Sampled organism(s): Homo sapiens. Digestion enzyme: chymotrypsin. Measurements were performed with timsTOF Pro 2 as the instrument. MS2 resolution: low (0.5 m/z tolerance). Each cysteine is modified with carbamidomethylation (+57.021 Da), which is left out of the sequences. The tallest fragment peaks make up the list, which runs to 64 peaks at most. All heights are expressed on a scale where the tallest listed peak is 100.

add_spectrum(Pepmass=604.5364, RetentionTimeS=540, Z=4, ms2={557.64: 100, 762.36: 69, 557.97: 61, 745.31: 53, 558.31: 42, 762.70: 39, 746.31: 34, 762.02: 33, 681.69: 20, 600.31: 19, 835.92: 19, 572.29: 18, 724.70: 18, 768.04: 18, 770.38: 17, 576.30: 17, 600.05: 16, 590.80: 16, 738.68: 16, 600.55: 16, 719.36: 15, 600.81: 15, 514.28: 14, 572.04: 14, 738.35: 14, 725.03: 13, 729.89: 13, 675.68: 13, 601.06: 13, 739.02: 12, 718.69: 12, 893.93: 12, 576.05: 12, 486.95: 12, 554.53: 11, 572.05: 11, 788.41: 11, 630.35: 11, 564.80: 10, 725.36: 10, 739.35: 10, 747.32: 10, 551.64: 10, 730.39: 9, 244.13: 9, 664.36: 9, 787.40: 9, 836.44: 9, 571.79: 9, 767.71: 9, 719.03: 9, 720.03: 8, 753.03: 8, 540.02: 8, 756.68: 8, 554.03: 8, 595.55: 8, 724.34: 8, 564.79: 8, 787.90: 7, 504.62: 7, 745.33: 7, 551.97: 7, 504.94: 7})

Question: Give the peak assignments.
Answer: 557.64 (y14^3 or b15^3), 745.31 (y6 or b7), 762.02 (b20^3 or y19-H2O^3), 600.31 (p-H2O^4), 835.92 (y14^2 or b15^2), 729.89 (y12^2), 630.35 (b6 or y10^2), 244.13 (b3), 787.40 (y13^2)

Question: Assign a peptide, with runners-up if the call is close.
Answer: GGEEEKDPDAQKKEEERQEAL [firm]